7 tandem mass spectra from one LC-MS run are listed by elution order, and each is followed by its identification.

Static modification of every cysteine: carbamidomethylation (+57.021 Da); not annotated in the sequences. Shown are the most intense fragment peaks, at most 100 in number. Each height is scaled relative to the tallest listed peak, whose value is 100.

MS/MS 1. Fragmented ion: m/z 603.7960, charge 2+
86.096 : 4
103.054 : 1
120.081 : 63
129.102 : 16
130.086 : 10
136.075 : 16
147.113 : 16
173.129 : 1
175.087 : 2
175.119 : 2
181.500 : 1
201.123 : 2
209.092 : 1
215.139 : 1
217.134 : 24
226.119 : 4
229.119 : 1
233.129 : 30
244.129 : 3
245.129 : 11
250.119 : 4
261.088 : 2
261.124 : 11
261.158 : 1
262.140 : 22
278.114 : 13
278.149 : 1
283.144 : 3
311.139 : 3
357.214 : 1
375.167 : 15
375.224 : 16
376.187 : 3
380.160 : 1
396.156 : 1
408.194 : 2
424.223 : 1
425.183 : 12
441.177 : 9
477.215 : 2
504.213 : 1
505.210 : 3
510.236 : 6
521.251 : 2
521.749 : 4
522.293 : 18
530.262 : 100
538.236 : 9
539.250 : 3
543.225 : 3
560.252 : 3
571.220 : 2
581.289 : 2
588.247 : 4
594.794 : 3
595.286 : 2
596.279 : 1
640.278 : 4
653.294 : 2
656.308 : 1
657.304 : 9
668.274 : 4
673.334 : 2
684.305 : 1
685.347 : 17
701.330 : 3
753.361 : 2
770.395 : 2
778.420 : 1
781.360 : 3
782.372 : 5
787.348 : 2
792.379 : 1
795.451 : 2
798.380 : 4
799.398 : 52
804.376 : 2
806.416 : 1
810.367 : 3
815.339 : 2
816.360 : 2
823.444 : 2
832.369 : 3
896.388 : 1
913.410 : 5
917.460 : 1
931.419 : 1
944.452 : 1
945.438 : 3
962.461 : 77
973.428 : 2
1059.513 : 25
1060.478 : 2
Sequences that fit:
#1 FPYNYFLDK [0.99]
Peak labels:
  147.11 y1
  262.14 y2
  375.22 y3
  522.29 y4
  799.40 y6
  962.46 y7
  1059.51 y8
  530.26 y8^2
  245.13 b2
  408.19 b3
  832.37 b6
  1060.48 b8
  129.10 y1-18
  130.09 y1-17
  244.13 y2-18
  357.21 y3-18
  782.37 y6-17
  944.45 y7-18
  521.25 y8-18^2
  521.75 y8-17^2
  505.21 b4-17
  668.27 b5-17
  815.34 b6-17
  217.13 a2
  804.38 a6
  594.79 parent-18^2
  595.29 parent-17^2
  201.12 int(LD-28)
  229.12 int(LD)
  233.13 int(PY-28)
  250.12 int(YN-28)
  261.12 int(PY)
  261.16 int(FL)
  278.11 int(YN)
  283.14 int(YF-28)
  311.14 int(YF)
  375.17 int(PYN)
  376.19 int(FLD)
  424.22 int(YFL)
  425.18 int(NYF)
  441.18 int(YNY)
  539.25 int(YFLD)
  588.25 int(YNYF)
  798.38 int(PYNYFL)
  86.10 L/I immonium
  120.08 F immonium
  136.08 Y immonium

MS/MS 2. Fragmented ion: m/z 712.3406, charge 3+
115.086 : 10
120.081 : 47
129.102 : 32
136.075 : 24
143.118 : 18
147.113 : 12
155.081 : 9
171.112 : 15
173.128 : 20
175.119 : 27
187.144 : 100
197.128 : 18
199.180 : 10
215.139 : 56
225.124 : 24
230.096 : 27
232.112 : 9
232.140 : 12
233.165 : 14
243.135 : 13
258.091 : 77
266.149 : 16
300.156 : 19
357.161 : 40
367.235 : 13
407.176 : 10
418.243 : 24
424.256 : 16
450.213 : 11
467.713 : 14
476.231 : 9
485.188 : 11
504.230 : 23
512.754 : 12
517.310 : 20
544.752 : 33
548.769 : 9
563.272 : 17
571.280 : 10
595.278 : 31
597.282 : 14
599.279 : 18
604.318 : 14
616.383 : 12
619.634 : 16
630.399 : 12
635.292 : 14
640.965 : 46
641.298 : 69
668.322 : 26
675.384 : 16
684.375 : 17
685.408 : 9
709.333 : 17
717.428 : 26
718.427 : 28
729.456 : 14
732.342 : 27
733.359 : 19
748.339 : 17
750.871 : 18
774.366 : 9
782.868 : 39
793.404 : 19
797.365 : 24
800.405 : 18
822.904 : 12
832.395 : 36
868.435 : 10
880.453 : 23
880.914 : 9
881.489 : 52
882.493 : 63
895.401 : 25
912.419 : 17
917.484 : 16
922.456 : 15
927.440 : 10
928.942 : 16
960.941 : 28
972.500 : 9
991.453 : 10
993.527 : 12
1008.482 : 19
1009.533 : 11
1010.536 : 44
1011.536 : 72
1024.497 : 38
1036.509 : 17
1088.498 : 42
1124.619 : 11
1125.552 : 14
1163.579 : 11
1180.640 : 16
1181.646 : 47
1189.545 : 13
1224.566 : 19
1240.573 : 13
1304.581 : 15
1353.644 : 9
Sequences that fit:
#1 TLPCVFLDTPGHEAFGAM[Oxidation]R [0.99]
Peak labels:
  175.12 y1
  450.21 y4
  597.28 y5
  668.32 y6
  797.37 y7
  467.71 y8^2
  991.45 y9
  1088.50 y10
  544.75 y10^2
  1189.55 y11
  595.28 y11^2
  1304.58 y12
  709.33 y13^2
  782.87 y14^2
  832.40 y15^2
  912.42 y16^2
  960.94 y17^2
  640.97 y17^3
  215.14 b2
  604.32 y6-64
  927.44 y9-64
  1024.50 y10-64
  512.75 y10-64^2
  1125.55 y11-64
  1240.57 y12-64
  750.87 y14-64^2
  774.37 y14-17^2
  800.41 y15-64^2
  928.94 y17-64^2
  1008.48 y18-18^2
  197.13 b2-18
  187.14 a2
  357.16 int(PCV)
  407.18 int(CVF)
  504.23 int(PCVF)
  732.34 int(PCVFLD)
  120.08 F immonium
  641.30 y17^3 isotope
Another precursor seems to contribute: ELGLEYTVVSVGR (2+), giving y2 232.14, b2 243.14, b3 300.16, y4 418.24, y5 517.31, y6 616.38, y7 717.43, y9 1009.53

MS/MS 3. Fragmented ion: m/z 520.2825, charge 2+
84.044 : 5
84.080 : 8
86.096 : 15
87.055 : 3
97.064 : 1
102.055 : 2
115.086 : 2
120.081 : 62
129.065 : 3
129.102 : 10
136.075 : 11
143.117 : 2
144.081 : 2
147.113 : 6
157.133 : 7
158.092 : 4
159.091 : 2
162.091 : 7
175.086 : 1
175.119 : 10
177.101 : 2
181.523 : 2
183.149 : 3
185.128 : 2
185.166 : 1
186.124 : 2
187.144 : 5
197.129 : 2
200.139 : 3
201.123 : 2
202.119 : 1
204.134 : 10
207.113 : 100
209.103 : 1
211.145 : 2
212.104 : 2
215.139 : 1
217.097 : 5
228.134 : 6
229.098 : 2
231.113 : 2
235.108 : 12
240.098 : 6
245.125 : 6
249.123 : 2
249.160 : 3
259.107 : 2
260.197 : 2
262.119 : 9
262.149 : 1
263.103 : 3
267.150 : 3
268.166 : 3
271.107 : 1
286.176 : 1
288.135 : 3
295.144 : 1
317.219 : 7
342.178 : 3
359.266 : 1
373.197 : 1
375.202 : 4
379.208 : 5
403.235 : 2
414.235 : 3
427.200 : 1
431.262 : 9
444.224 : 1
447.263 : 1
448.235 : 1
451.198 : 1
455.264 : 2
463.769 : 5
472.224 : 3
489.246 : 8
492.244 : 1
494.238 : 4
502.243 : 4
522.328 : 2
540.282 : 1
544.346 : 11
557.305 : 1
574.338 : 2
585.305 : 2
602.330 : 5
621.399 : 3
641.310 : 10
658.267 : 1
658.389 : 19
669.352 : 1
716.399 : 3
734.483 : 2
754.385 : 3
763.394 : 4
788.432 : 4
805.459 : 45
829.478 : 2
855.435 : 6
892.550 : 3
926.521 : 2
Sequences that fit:
#1 SFFNLNIGK [0.99]
Peak labels:
  147.11 y1
  204.13 y2
  317.22 y3
  431.26 y4
  544.35 y5
  658.39 y6
  805.46 y7
  403.24 y7^2
  235.11 b2
  129.10 y1-18
  186.12 y2-18
  414.24 y4-17
  788.43 y7-17
  217.10 b2-18
  207.11 a2
  200.14 int(NL-28)
  228.13 int(NL)
  262.12 int(FN)
  267.15 int(FF-28)
  295.14 int(FF)
  342.18 int(NLN)
  375.20 int(FNL)
  455.26 int(NLNI)
  489.25 int(FNLN)
  84.08 K-17 immonium
  86.10 L/I immonium
  87.06 N immonium
  120.08 F immonium

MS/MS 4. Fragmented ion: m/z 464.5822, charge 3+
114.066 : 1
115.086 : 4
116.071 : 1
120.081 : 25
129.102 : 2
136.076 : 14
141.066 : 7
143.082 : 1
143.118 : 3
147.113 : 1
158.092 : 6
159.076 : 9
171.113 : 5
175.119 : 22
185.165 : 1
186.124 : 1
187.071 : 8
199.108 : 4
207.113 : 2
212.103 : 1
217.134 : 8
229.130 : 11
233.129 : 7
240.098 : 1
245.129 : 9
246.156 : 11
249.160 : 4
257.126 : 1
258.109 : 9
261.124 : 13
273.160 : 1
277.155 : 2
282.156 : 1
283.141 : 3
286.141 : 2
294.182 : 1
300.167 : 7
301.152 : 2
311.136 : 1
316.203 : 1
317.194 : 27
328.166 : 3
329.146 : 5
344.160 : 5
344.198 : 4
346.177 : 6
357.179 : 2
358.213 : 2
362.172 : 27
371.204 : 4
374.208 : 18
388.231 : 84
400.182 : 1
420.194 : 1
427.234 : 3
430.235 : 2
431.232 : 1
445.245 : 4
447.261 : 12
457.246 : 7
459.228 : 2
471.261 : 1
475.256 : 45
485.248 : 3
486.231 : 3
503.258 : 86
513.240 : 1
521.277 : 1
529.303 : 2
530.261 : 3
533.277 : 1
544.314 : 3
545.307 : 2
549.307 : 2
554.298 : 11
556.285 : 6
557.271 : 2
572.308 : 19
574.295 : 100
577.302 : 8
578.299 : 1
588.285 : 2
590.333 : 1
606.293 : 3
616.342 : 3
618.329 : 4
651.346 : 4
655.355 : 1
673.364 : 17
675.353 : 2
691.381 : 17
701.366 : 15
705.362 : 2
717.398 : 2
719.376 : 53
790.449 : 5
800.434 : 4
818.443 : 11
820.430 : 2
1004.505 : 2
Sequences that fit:
#1 TPYLPFVADAAAR [0.98]
Peak labels:
  175.12 y1
  246.16 y2
  317.19 y3
  388.23 y4
  503.26 y5
  574.30 y6
  673.36 y7
  820.43 y8
  199.11 b2
  362.17 b3
  475.26 b4
  572.31 b5
  719.38 b6
  818.44 b7
  1004.51 b9
  158.09 y1-17
  229.13 y2-17
  300.17 y3-17
  371.20 y4-17
  485.25 y5-18
  486.23 y5-17
  556.29 y6-18
  557.27 y6-17
  655.36 y7-18
  344.16 b3-18
  457.25 b4-18
  554.30 b5-18
  701.37 b6-18
  800.43 b7-18
  171.11 a2
  447.26 a4
  544.31 a5
  691.38 a6
  790.45 a7
  115.09 int(AA-28)
  143.08 int(AA)
  159.08 int(AD-28)
  187.07 int(AD)
  217.13 int(PF-28)
  233.13 int(PY-28)
  245.13 int(PF)
  249.16 int(YL-28)
  258.11 int(ADA)
  261.12 int(PY)
  277.16 int(YL)
  286.14 int(VAD)
  329.15 int(ADAA)
  344.20 int(PFV)
  357.18 int(VADA)
  358.21 int(LPF)
  374.21 int(PYL)
  471.26 int(PYLP)
  521.28 int(YLPF)
  530.26 int(PFVAD)
  618.33 int(PYLPF)
  717.40 int(PYLPFV)
  120.08 F immonium
  136.08 Y immonium

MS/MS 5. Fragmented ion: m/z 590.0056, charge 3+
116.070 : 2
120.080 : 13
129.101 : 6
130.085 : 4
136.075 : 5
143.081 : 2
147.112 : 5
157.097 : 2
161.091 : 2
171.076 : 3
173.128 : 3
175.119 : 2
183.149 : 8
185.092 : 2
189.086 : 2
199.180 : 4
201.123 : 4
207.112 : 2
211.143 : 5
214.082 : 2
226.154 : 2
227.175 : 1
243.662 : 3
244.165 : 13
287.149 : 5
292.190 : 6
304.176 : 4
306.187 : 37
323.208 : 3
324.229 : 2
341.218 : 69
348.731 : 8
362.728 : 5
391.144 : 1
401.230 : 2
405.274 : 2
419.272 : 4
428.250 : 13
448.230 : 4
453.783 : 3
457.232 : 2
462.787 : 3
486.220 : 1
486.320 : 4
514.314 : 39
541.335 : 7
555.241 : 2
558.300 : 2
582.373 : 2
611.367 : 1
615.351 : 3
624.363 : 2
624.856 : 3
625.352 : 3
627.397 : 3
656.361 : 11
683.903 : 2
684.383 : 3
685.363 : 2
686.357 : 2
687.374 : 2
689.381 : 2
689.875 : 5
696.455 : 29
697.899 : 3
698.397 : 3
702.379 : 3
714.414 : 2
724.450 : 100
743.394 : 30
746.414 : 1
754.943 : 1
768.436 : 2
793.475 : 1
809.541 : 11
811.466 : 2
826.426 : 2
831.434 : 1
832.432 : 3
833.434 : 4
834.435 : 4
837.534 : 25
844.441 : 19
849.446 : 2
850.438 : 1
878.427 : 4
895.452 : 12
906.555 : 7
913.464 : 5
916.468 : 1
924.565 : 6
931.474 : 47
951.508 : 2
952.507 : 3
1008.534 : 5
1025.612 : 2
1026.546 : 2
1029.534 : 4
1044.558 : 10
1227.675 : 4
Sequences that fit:
#1 FRPLPLLSTSDLSPPK [0.99]
Peak labels:
  147.11 y1
  244.17 y2
  341.22 y3
  428.25 y4
  541.34 y5
  656.36 y6
  743.39 y7
  844.44 y8
  931.47 y9
  1044.56 y10
  304.18 b2
  401.23 b3
  514.31 b4
  611.37 b5
  306.19 b5^2
  724.45 b6
  362.73 b6^2
  837.53 b7
  419.27 b7^2
  924.57 b8
  462.79 b8^2
  1025.61 b9
  1227.68 b11
  129.10 y1-18
  130.09 y1-17
  226.15 y2-18
  323.21 y3-18
  826.43 y8-18
  913.46 y9-18
  457.23 y9-18^2
  1026.55 y10-18
  287.15 b2-17
  906.56 b8-18
  453.78 b8-18^2
  486.32 a4
  696.46 a6
  809.54 a7
  157.10 int(SP-28)
  161.09 int(ST-28)
  171.08 int(ST-18)
  173.13 int(LS-28)
  183.15 int(PL-28)
  185.09 int(SP)
  189.09 int(ST)
  199.18 int(LL-28)
  201.12 int(LS)
  211.14 int(PL)
  227.18 int(LL)
  324.23 int(LPL)
  391.14 int(STSD)
  120.08 F immonium

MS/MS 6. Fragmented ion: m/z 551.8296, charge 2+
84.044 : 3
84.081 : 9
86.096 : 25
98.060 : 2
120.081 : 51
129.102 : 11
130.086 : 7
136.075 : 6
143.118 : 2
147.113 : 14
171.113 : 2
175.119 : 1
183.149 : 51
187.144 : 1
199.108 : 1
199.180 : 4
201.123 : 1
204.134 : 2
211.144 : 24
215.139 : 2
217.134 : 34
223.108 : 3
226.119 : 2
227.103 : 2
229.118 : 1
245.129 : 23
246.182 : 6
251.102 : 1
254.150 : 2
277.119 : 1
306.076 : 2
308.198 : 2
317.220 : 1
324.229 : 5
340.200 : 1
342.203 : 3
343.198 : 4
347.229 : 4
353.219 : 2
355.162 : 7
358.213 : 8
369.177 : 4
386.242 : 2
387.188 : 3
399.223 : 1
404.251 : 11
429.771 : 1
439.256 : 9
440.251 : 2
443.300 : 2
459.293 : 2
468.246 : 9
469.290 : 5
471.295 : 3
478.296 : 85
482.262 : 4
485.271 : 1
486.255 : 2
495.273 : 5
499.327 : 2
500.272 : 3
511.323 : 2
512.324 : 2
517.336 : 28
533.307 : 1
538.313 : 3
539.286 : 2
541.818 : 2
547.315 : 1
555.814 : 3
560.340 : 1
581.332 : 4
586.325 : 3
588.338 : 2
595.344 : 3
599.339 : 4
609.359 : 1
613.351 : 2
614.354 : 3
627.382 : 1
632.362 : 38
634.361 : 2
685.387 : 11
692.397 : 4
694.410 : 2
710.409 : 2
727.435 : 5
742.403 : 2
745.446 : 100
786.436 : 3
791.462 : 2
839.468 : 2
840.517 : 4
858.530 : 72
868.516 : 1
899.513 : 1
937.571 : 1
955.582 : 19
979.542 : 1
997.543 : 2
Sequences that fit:
#1 FPIIDLGTVK [0.99]
Peak labels:
  147.11 y1
  246.18 y2
  347.23 y3
  404.25 y4
  517.34 y5
  632.36 y6
  745.45 y7
  858.53 y8
  429.77 y8^2
  955.58 y9
  478.30 y9^2
  245.13 b2
  358.21 b3
  471.30 b4
  586.33 b5
  129.10 y1-18
  130.09 y1-17
  386.24 y4-18
  499.33 y5-18
  614.35 y6-18
  727.44 y7-18
  840.52 y8-18
  937.57 y9-18
  469.29 y9-18^2
  340.20 b3-18
  839.47 b8-18
  217.13 a2
  443.30 a4
  143.12 int(LG-28)
  171.11 int(LG)
  183.15 int(PI-28)
  201.12 int(TV)
  211.14 int(PI)
  229.12 int(ID)
  324.23 int(PII)
  342.20 int(IID)
  387.19 int(DLGT)
  399.22 int(IDLG)
  439.26 int(PIID)
  609.36 int(PIIDLG)
  84.08 K-17 immonium
  86.10 L/I immonium
  120.08 F immonium

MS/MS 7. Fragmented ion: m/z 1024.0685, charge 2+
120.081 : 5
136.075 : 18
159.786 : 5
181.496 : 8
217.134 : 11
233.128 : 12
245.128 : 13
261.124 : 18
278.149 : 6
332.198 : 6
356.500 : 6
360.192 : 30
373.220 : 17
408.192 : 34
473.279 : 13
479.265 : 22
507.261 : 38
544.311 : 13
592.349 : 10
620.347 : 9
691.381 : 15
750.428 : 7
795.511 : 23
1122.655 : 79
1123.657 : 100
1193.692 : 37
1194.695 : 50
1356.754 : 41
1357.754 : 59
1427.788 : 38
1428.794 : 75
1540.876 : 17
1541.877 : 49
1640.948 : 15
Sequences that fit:
#1 FPYVIAYAPTEPLLVPTR [0.99]
Peak labels:
  373.22 y3
  795.51 y7
  1122.66 y10
  1193.69 y11
  1356.75 y12
  1427.79 y13
  1540.88 y14
  245.13 b2
  408.19 b3
  507.26 b4
  620.35 b5
  691.38 b6
  217.13 a2
  479.27 a4
  592.35 a5
  233.13 int(PY-28)
  261.12 int(PY)
  360.19 int(PYV)
  473.28 int(PYVI)
  544.31 int(PYVIA)
  120.08 F immonium
  136.08 Y immonium
  1123.66 y10 isotope
  1194.70 y11 isotope
  1357.75 y12 isotope

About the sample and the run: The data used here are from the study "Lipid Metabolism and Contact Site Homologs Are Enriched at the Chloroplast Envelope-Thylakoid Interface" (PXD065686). Sample species: Lathyrus oleraceus. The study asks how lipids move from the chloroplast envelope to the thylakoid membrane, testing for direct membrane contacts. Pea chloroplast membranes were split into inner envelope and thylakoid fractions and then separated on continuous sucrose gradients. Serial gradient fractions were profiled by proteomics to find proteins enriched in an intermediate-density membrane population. Experimental condition: material: chloroplast membrane fraction; extract: sucrose gradient membrane fraction, in-gel tryptic digest. The peptides result from digestion with trypsin. The measurements were made on Orbitrap Eclipse.